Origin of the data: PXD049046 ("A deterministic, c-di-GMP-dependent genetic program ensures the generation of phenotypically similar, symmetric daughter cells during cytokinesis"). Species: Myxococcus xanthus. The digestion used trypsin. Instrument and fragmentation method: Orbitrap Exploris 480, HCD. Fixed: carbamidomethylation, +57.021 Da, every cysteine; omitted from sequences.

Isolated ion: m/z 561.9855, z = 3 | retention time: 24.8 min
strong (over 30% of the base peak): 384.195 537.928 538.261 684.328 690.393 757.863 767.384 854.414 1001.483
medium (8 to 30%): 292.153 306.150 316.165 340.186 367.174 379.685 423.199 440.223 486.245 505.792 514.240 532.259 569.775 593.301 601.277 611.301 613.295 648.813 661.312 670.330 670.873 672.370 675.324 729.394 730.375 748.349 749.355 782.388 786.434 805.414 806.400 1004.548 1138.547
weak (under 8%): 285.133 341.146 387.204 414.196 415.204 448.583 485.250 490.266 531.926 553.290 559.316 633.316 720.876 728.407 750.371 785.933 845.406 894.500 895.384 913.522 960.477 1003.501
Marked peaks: y12+++ 448.583, y10++ 559.316, y12++ 672.370, y6 690.393, y13-NH3++ 720.876, y13++ 729.394, y14++ 785.933, y14++ M+1 786.434, y7 805.414, y9 1004.548
Peptide matches:
- LLNPELAKDPSFIAR | probable
PTMs: none; Precursor error: -0.5 ppm; Explained intensity: 14%; Backbone bonds with an ion: 7 of 14; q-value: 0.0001; Observed mass: 1682.935 Da
Another precursor seems to contribute: APFAASHFSPGQFYR (3+, m/z 561.61): b3 316.165, b4 387.204, y3 485.250, y5 670.330, y6 767.384, y7 854.414, y8 1001.483, y9 1138.547